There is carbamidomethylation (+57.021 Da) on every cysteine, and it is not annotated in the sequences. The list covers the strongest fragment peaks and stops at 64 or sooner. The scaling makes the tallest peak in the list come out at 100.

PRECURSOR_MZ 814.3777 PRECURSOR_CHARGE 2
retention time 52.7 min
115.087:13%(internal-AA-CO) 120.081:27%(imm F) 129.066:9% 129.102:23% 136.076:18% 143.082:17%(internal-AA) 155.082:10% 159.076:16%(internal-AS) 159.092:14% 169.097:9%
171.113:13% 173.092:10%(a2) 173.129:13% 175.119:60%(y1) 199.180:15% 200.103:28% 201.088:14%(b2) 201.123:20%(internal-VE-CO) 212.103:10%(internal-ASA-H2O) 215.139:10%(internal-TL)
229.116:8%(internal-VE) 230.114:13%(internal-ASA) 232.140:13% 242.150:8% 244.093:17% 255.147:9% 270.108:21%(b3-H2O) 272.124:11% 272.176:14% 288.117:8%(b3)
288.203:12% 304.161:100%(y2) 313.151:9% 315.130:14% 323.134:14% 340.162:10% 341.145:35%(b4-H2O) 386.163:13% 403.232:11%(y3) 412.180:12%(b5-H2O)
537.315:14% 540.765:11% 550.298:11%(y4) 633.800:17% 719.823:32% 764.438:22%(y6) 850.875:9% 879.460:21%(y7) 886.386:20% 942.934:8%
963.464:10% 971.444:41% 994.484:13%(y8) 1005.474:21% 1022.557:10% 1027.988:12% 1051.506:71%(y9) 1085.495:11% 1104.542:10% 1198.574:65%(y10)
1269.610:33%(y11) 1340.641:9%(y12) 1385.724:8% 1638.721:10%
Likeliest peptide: EASAAFGDDTLFVER
ID confidence: 90%
PTMs: none | Molecular formula: C71H106N18O26 | Calculated monoisotopic mass: 1626.7526 Da | From protein: Biotin-dependent 3-methylcrotonyl-coenzyme A carboxylase alpha1 subunit (accC, Q0RN96) | Residues: 227-241 | Taxon: Frankia alni | Precursor neutral mass: 1626.741 Da | Order not shown by the fragments: E1-A2, T10-L11

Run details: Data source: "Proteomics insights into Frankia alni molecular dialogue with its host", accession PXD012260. The sample derives from Frankia alni ACN14a. Enzyme used for proteolysis: trypsin. The instrument in this experiment was Q Exactive.